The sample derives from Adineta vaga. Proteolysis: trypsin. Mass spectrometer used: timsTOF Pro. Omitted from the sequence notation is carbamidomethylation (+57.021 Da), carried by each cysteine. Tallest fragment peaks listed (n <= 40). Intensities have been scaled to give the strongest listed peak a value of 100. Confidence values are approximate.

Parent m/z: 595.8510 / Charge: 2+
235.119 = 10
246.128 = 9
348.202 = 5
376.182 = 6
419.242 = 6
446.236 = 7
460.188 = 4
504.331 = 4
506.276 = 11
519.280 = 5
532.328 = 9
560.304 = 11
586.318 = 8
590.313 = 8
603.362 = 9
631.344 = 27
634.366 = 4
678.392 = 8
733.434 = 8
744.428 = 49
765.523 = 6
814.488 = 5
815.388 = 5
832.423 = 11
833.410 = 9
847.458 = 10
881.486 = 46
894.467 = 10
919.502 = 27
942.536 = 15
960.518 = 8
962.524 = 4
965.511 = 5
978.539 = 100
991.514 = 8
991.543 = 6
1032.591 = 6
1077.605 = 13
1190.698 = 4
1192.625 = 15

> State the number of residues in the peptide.
The peptide has 11 residues.

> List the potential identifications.
  IVPHLALANDK - 99%

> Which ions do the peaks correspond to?
| m/z | ion |
|---|---|
| 978.539 | y9 |
| 744.428 | y7 |
| 881.486 | y8 |
| 631.344 | y6 |
| 1077.605 | y10 |
| 560.304 | y5 |
| 235.119 | int(PH) |
| 532.328 | int(PHLAL) |
| 603.362 | int(PHLALA) |
| 960.518 | y9-18 |
| 419.242 | int(PHLA) |
| 376.182 | y3 |
| 348.202 | int(PHL) |
| 1190.698 | p |